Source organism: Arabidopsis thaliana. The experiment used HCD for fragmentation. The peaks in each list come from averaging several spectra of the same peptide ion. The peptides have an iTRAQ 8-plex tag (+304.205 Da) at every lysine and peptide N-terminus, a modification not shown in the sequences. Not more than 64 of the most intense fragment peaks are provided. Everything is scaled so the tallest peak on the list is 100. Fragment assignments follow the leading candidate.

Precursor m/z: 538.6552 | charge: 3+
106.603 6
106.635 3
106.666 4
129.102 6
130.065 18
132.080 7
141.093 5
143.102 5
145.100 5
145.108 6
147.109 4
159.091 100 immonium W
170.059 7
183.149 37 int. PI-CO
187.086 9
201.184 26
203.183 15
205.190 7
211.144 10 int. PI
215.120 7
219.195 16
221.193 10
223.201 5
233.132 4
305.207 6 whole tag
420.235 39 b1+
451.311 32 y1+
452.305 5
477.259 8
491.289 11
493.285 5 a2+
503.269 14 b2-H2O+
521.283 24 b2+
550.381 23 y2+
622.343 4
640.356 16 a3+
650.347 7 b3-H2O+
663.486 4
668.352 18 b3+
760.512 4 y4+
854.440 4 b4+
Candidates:
* DTFWPIVK (0.99)
Mods: only the fixed ones | Molecular formula: C64[13C]14H120N16[15N]2O18 | Calculated monoisotopic mass: 1612.9438 Da | Intensity explained: 62% | Backbone bonds with an ion: 6 of 7 | Order not shown by the fragments: P5-I6